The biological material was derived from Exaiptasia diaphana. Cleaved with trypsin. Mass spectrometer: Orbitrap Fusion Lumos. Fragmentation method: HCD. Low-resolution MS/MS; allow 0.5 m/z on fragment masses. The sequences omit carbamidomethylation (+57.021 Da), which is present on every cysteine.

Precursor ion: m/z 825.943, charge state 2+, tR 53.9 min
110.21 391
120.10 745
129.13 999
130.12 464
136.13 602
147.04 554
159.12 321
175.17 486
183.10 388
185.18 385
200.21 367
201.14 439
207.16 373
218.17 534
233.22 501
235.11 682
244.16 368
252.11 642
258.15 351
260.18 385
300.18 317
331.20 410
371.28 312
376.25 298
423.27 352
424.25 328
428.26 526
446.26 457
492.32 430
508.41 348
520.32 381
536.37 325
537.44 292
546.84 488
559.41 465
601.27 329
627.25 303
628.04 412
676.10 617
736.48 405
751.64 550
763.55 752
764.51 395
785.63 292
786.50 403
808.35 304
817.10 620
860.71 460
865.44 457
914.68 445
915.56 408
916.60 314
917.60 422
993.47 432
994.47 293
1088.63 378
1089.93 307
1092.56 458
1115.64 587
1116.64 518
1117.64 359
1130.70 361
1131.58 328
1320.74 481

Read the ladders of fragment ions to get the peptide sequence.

Neutral precursor mass: 1649.871 Da, from m/z 825.943 at charge 2+.

y-ion ladder, read starting at the C-terminus, from H2O plus a proton (19.018):
y1 147.04: +128.02 = K/Q
y2 218.17: +71.13 = A
y3 331.20: +113.03 = L/I
y4 446.26: +115.06 = D
y5 559.41: +113.15 = L/I
y7 786.50: +227.09 = a gap that fits A + R, or K/Q + V, or L/I + N (order open)
y8 915.56: +129.06 = E
y10 1115.64: +200.08 = a gap that fits A + E, or L/I + S, or T + V (order open)
What is left from the last y ion to MH+: 535.24 = a gap, not read here

b series read N-terminus first; origin at a proton (1.007):
b2 252.11: +251.10 = a gap that fits H + N (order open)
b4 423.27: +171.16 = a gap that fits G + N (order open)
b5 536.37: +113.10 = L/I
b7 736.48: +200.11 = a gap that fits A + E, or L/I + S, or T + V (order open)
b8 865.44: +128.96 = E
b9 993.47: +128.03 = K/Q
b10 1092.56: +99.09 = V
b12 1320.74: +228.18 = a gap that fits D + L/I, or E + V, or M + P, or N + N (order open)
(MH+ - H2O) less the final b ion: 312.13 = a mass that would fit R + R

That gives <251.10><171.16>L<200.11>E(K/Q)VLDLA(K/Q); these steps do not settle the rest. Read L as L or I.

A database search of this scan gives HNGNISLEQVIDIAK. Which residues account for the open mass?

HN weighs 251.102, for the gap of 251.10.
GN weighs 171.064, for the gap of 171.16.
SL weighs 200.116, for the gap of 200.11.
Calculated mass 1649.874 Da; observed 1649.871 Da.

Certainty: confident
Peak assignments: 129.13 y1-H2O, 147.04 y1, 218.17 y2, 235.11 b2-NH3, 252.11 b2, 331.20 y3, 423.27 b4, 446.26 y4, 536.37 b5, 559.41 y5, 736.48 b7, 786.50 y7, 817.10 parent-H2O++, 865.44 b8, 915.56 y8, 993.47 b9, 994.47 b9 iso1, 1092.56 b10, 1115.64 y10, 1116.64 y10 iso1, 1320.74 b12